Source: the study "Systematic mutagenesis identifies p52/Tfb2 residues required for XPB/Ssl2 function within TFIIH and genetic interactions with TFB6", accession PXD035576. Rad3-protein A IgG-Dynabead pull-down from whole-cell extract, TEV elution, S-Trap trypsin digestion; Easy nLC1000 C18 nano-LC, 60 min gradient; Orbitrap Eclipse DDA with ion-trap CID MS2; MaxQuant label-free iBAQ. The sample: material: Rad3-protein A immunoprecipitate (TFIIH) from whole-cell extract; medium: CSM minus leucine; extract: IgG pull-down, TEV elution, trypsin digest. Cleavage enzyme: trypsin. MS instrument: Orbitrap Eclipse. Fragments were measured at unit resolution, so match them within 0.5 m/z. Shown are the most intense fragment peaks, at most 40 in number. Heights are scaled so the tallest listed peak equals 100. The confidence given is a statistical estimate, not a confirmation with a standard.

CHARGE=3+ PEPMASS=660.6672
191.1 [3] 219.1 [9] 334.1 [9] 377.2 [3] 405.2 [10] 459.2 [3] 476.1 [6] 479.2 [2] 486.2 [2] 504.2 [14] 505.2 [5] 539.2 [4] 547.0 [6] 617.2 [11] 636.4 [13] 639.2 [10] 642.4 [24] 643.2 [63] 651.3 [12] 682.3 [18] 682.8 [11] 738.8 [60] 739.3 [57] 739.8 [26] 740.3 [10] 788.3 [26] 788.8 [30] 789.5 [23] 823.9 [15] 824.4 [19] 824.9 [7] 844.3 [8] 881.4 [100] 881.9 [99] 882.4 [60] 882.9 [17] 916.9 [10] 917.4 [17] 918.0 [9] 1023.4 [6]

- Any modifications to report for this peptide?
  No modification to report.

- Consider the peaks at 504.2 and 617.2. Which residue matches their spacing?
  The interval measures 113.0 and matches leucine or isoleucine (L/I), residue mass 113.1.

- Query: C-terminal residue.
  K, lysine.

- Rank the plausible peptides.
  FADAVLDQYIGSIHSLCK [99%]

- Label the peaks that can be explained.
  881.4 = y16^2, 738.8 = y13^2, 788.8 = y14^2, 824.4 = y15^2, 504.2 = b5, 617.2 = b6, 682.8 = y12^2, 916.9 = y17^2, 405.2 = b4, 334.1 = b3, 219.1 = b2, 844.3 = y8, 1023.4 = b9, 505.2 = b5 M+1, 377.2 = a4, 191.1 = a2, 486.2 = b5-H2O, 479.2 = y9^2

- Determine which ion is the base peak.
  The peak at m/z 881.4 comes from y16^2, that is, the last 16 residues (DAVLDQYIGSIHSLCK), charge 2+.